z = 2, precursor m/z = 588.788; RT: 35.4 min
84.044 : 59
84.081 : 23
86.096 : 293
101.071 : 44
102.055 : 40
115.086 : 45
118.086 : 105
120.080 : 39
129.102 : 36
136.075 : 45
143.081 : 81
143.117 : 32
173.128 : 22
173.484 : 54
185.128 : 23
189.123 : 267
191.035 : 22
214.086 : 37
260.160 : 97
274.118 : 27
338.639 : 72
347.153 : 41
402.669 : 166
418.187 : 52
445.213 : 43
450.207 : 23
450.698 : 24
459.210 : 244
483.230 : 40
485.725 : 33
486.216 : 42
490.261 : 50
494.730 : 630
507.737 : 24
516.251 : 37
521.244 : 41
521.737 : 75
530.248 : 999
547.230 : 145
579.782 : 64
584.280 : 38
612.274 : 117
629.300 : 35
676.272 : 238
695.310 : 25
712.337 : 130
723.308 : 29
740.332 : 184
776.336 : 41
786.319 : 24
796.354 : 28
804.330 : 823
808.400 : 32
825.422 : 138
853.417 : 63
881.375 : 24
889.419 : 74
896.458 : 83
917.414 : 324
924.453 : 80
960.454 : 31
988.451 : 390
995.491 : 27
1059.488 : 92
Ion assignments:
| m/z | ion |
|---|---|
| 84.04 | immonium E-H2O |
| 86.10 | immonium L/I |
| 101.07 | immonium Q |
| 102.06 | immonium E |
| 115.09 | int(AA-CO) |
| 118.09 | y1 |
| 143.08 | int(AA) |
| 185.13 | int(IA) |
| 189.12 | y2 |
| 260.16 | y3 |
| 338.64 | b5^2 |
| 402.67 | b6^2 |
| 418.19 | b3 |
| 450.21 | b7-H2O^2 |
| 450.70 | b7-NH3^2 |
| 459.21 | b7^2 |
| 483.23 | b4-CH4SO |
| 485.73 | b8-H2O^2 |
| 486.22 | b8-NH3^2 |
| 494.73 | b8^2 |
| 521.24 | b9-H2O^2 |
| 521.74 | b9-NH3^2 |
| 530.25 | b9^2 |
| 547.23 | b4 |
| 579.78 | prec-H2O^2 |
| 612.27 | b5-CH4SO |
| 676.27 | b5 |
| 740.33 | b6-CH4SO |
| 776.34 | a6 |
| 786.32 | b6-H2O |
| 804.33 | b6 |
| 853.42 | b7-CH4SO |
| 889.42 | a7 |
| 917.41 | b7 |
| 924.45 | b8-CH4SO |
| 960.45 | a8 |
| 988.45 | b8 |
| 995.49 | b9-CH4SO |
| 1059.49 | b9 |
Candidates: {"RM[+15.9949]NEEQIAAV": "99%"}
Molecular formula: C47H81N15O18S
Share of listed intensity explained: 85%
Backbone bonds with an ion: 7 of 9
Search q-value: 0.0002
Observed mass: 1175.561 Da

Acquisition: Origin (species): Homo sapiens. Conditions of this sample: run type: fraction series; strain: SK-N-MC expressing HLA-A*02:01; material: cells; health: Ewing sarcoma; treatment: interferon gamma; dose: 100 IU/mL; time: 24 h; extract: HLA class I peptides (bb7.2 immunoprecipitation); fraction: 4. The peptides under study were measured in the absence of a protease digestion step. Instrument: Orbitrap Fusion (fragmentation by HCD).